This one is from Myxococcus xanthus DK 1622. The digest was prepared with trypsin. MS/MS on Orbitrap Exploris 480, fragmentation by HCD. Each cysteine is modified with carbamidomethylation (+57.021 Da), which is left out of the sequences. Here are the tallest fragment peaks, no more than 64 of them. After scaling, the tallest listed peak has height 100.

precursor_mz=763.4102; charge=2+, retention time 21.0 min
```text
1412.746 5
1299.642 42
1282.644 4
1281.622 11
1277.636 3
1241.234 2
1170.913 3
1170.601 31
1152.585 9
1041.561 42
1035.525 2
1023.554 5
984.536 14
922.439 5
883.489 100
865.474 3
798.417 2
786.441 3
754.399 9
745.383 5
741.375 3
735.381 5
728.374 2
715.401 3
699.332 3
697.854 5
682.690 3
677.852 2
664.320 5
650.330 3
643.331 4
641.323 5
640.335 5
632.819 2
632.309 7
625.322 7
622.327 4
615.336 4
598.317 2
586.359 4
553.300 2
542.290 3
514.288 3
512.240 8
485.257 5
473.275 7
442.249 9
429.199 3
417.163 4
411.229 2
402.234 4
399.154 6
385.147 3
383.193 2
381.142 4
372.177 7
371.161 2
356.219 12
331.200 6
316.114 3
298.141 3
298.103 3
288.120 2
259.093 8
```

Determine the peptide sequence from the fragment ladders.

The precursor is at m/z 763.4102, its charge is 2+, and its neutral mass is 1524.806 Da.

Series: y; read from: C-terminus; start: water plus a proton (19.018):
y(n) 331.200: +312.182 = a gap, not read here
y(n) 402.234: +71.034 = A
y(n) 473.275: +71.041 = A
y(n) 586.359: +113.084 = L/I
y(n) 715.401: +129.042 = E
y(n) 786.441: +71.040 = A
y(n) 883.489: +97.048 = P
y(n) 984.536: +101.047 = T
y(n) 1041.561: +57.025 = G
y(n) 1170.601: +129.040 = E
y(n) 1299.642: +129.041 = E
Whole peptide (MH+) minus the last y ion: 226.17 = a mass that would fit L/I + L/I

Reading from the N-terminal end, the b series starts at a proton (1.007):
b(n) 356.219: +355.212 = a gap, not read here
b(n) 485.257: +129.038 = E
b(n) 542.290: +57.033 = G
b(n) 643.331: +101.041 = T
b(n) 1282.644: +639.313 = a gap, not read here
Interval from the last b ion to the full peptide (MH+ less H2O): 225.16 = possibly K + P (order not shown)

Across the two ladders, b 1282.644 to the complement of y 331.200: 87.02 = S

Reading, N- to C-terminus: [gap 226.17]EEGTPAELAAS[gap 225.16] (unresolved stretches are given as masses). I and L are not distinguished.

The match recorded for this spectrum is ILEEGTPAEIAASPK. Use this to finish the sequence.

226.17 Da is IL, whose residues add up to 226.168.
225.16 Da is PK, whose residues add up to 225.148.
Peptide mass: 1524.804 Da (calculated).

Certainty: confident
Fragment assignments:
* 259.093 = int(EE)
* 288.120 = int(EGT)
* 298.103 = int(EEG-H2O)
* 298.141 = int(PAE)
* 316.114 = int(EEG)
* 331.200 = y3
* 356.219 = b3
* 372.177 = int(LEE)
* 402.234 = y4
* 417.163 = int(EEGT)
* 429.199 = int(LEEG)
* 442.249 = y9 2+
* 473.275 = y5
* 485.257 = b4
* 514.288 = a5
* 542.290 = b5
* 553.300 = int(PAEIAA)
* 586.359 = y6
* 615.336 = a6
* 625.322 = b6-H2O
* 641.323 = y13-H2O 2+
* 643.331 = b6
* 650.330 = y13 2+
* 697.854 = y14-H2O 2+
* 715.401 = y7
* 754.399 = p-H2O 2+
* 786.441 = y8
* 865.474 = y9-H2O
* 883.489 = y9
* 922.439 = b9-H2O
* 984.536 = y10
* 1023.554 = y11-H2O
* 1035.525 = b10-H2O
* 1041.561 = y11
* 1152.585 = y12-H2O
* 1170.601 = y12
* 1281.622 = y13-H2O
* 1282.644 = b13
* 1299.642 = y13
* 1412.746 = y14